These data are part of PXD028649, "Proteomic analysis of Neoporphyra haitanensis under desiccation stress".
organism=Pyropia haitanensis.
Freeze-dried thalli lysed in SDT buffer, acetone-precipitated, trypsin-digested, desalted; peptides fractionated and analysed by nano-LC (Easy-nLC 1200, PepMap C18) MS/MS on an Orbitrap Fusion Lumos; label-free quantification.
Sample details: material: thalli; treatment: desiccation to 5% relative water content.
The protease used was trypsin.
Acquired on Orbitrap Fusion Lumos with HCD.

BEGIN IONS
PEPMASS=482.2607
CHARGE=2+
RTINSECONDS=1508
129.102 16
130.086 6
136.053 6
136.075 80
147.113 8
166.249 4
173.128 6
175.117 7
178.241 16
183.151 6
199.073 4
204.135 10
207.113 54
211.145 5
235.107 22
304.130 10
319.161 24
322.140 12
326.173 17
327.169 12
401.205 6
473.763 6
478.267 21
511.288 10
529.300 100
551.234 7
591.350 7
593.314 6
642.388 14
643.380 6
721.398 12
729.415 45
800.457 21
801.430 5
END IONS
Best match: YASLPLN[Deamidated]GK
Reliability: firm
Modifications: deamidation on N7; Formula: C44H70N10O14; Calculated monoisotopic mass: 962.5073 Da; Intensity explained: 76%; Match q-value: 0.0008; Protein: Uncharacterized protein (I4F81_011422, A0ACC3CG87); Protein positions: 61-69; Observed mass: 962.507 Da
What each peak is:
- 129.102: y(1)-18
- 130.086: y(1)-17
- 136.075: immonium Y
- 147.113: y(1)
- 183.151: internal-LP-28
- 204.135: y(2)
- 207.113: a(2)
- 211.145: internal-LP
- 235.107: b(2)
- 304.130: b(3)-18
- 319.161: y(3)
- 322.140: b(3)
- 326.173: internal-PLN[Deamidated]
- 529.300: y(5)
- 642.388: y(6)
- 729.415: y(7)
- 800.457: y(8)